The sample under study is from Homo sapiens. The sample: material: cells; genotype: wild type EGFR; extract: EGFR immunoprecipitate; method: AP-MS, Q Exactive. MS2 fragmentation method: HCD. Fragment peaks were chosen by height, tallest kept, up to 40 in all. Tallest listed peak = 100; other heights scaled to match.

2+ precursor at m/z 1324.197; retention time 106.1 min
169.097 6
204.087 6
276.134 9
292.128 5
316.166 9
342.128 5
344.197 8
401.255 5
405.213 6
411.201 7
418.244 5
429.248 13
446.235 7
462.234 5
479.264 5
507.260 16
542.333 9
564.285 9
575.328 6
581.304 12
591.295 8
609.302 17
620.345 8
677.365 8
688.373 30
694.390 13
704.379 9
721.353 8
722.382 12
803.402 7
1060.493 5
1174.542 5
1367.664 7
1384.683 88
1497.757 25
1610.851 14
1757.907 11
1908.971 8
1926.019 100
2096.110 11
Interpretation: FGAYLGLPAFLLPLNQEDNTNLAR
ID confidence: 99%
PTMs: none | Elemental formula: C122H187N31O35 | Calculated monoisotopic mass: 2646.3806 Da | Intensity explained: 80% | Backbone bonds with an ion: 12 of 23 | Species: Homo sapiens | Order not fixed by the main ion series: F1-A3, Y4-L5, P8-A9, P13-L14, Q16-E17, N19-R24
Peak annotations:
169.097 6 int(PA)
204.087 6 none
276.134 9 b3
292.128 5 int(GAY)
316.166 9 int(PAF)
342.128 5 none
344.197 8 none
401.255 5 none
405.213 6 int(GAYL)
411.201 7 none
418.244 5 none
429.248 13 int(LPAF)
446.235 7 none
462.234 5 none
479.264 5 none
507.260 16 none
542.333 9 int(PAFLL)
564.285 9 none
575.328 6 none
581.304 12 a6
591.295 8 b6-18
609.302 17 b6
620.345 8 none
677.365 8 none
688.373 30 y6
694.390 13 a7
704.379 9 b7-18
721.353 8 none
722.382 12 b7
803.402 7 y7
1060.493 5 y9
1174.542 5 y10
1367.664 7 y12-17
1384.683 88 y12
1497.757 25 y13
1610.851 14 y14
1757.907 11 y15
1908.971 8 y17-17
1926.019 100 y17
2096.110 11 y19